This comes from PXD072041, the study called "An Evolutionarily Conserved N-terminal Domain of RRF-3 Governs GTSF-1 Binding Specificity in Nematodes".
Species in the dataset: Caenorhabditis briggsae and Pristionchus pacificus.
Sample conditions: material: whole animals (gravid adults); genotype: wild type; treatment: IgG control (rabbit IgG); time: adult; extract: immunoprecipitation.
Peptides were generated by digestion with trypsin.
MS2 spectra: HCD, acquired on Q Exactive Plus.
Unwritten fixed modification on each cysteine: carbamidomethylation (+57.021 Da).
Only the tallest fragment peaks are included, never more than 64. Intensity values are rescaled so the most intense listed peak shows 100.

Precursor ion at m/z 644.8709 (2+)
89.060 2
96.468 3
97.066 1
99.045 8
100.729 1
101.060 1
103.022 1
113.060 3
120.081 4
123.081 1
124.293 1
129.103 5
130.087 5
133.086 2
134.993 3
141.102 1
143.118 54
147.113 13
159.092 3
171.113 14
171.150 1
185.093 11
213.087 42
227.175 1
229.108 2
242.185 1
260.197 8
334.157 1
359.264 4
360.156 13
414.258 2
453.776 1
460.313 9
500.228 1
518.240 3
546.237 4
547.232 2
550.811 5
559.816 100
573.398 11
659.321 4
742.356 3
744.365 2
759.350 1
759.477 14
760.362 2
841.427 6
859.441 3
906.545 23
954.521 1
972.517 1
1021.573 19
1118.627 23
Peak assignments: y1 at 147.11, y2 at 260.20, y3 at 359.26, y4 at 460.31, y5 at 573.40, y6 at 759.48, y7 at 906.55, y7(2+) at 453.78, y8 at 1021.57, y9 at 1118.63, y9(2+) at 559.82, b2 at 171.11, y1-18 at 129.10, y1-17 at 130.09, y2-18 at 242.19, y9-18(2+) at 550.81, a2 at 143.12, int PD-28 at 185.09, int PD at 213.09, int FW at 334.16, int PDF at 360.16, int PDFW at 546.24, int PDFWL at 659.32, int PDFWLT at 760.36, imm(F) at 120.08, imm(W) at 159.09
Likeliest peptide: GIPDFWLTVLK [confident, 99%]
Modified residues: none
Chemical formula: C64H97N13O15
Theoretical neutral mass: 1287.7227 Da
Mass error: +3.5 ppm
Share of listed intensity explained: 87%
Backbone bonds with an ion: 9 of 10
Protein match: Nap-1 (WBGene00103259, A0A2A6BVN8)
Species: Pristionchus pacificus
Observed mass: 1287.727 Da
Residues whose order the peaks leave open: G1-I2